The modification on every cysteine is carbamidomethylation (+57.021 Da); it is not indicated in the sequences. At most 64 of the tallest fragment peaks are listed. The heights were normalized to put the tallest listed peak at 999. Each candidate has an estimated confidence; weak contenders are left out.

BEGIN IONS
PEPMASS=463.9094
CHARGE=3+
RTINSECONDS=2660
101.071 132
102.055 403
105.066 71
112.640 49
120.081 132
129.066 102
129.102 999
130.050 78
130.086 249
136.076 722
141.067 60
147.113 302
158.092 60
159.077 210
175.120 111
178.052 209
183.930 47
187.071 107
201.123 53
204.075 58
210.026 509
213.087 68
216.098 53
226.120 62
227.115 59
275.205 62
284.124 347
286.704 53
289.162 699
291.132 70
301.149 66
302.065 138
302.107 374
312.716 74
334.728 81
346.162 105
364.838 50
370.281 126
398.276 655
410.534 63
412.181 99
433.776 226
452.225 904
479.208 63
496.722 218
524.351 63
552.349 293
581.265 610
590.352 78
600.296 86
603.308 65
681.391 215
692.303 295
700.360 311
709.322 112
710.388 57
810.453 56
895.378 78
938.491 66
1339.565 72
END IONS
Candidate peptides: {"KLGVPGEQEYGGR": "very strong"}
Mods: none | Theoretical neutral mass: 1388.7048 Da | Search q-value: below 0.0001 | From protein: Thioredoxin reductase (BSQ49_03090, A0A3S6QMV8)
Peaks accounted for: 101.071 Q immonium, 102.055 E immonium, 136.076 Y immonium, 158.092 y1-NH3+, 159.077 int. GE-CO, 175.120 y1+, 187.071 int. GE, 284.124 int. PGE, 289.162 y3+, 346.162 y6-H2O++, 370.281 a4+, 398.276 b4+, 412.181 int. PGEQ, 452.225 y4+, 496.722 y9++, 524.351 a6+, 552.349 b6+, 581.265 y5+, 681.391 b7+, 692.303 y6-NH3+, 709.322 y6+, 895.378 y8+, 938.491 b9+

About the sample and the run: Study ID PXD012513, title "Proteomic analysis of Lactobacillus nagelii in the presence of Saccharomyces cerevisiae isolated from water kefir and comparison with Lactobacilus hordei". Recorded for this sample: organism: Liquorilactobacillus hordei; strain: TMW 1.1822; material: whole culture cells; treatment: none (single culture); time: 10 hour; medium: water kefir medium. Protein cleavage by trypsin. Spectra from Q Exactive HF, fragmentation method HCD.